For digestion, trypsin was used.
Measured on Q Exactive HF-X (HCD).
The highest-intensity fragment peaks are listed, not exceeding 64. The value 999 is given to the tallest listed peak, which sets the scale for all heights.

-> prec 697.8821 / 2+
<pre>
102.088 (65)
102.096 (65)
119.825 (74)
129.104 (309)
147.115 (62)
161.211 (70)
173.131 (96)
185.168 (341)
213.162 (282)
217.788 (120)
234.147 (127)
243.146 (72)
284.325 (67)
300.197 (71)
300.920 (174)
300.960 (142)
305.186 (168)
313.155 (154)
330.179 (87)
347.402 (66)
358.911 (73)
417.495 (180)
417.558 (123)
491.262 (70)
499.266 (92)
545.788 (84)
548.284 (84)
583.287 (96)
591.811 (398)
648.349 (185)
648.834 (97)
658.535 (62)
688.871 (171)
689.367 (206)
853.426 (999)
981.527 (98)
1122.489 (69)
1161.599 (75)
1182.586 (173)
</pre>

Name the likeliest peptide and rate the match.
VLSNKPEQGHASK
Confidence: 0.99

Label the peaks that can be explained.
y1-H2O at 129.10 | y1 at 147.12 | a2 at 185.17 | b2 at 213.16 | y2 at 234.15 | int. NK at 243.15 | b3 at 300.20 | y3 at 305.19 | int. SNK at 330.18 | y9(2+) at 491.26 | y5 at 499.27 | b10(2+) at 545.79 | y10(2+) at 548.28 | y11-NH3(2+) at 583.29 | y11(2+) at 591.81 | y12(2+) at 648.35 | p-H2O(2+) at 688.87 | p-NH3(2+) at 689.37 | y8 at 853.43 | y9 at 981.53 | b11 at 1161.60 | y11 at 1182.59

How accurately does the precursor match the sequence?
Error in ppm: +13.1 (calculated m/z 697.8730).

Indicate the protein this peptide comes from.
Large ribosomal subunit protein uL3 (rplC, A0AB35FZU8, Leuconostoc gelidum), residues 59 to 71; the same sequence is also encoded elsewhere (other genes: 1).

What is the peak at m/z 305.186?
The ion y3 accounts for m/z 305.186: the last 3 residues (ASK), charge 1+.